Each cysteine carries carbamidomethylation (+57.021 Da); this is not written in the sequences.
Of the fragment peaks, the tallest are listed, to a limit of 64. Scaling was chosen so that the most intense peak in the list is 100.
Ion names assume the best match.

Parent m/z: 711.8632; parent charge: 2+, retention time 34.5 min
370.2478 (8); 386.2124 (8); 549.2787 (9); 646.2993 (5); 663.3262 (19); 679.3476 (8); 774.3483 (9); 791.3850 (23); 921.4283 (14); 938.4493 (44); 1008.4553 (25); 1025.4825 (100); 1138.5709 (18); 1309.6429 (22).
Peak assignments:
386.2124 → y3
549.2787 → y4
663.3262 → y5
791.3850 → y6
938.4493 → y7
1025.4825 → y8
1138.5709 → y9
1309.6429 → y11
646.2993 → y5-NH3
774.3483 → y6-NH3
921.4283 → y7-NH3
1008.4553 → y8-NH3
Suggested sequence: IGNLSFQNYRPN
Match probability: 99%
PTMs: none | Calculated mass: 1421.7052 Da | Share of listed intensity explained: 95% | Cleavages seen: 8 of 11 | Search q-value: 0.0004 | Order not fixed by the main ion series: G2-N3, R10-N12

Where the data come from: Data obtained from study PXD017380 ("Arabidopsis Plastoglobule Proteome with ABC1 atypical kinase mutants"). The sample originates from Arabidopsis thaliana. Experimental condition: strain: Col-0; time: 2.5 weeks growth; medium: soil, 16 hour photoperiod. Enzymatic digestion was performed using trypsin. Acquisition instrument: Q Exactive.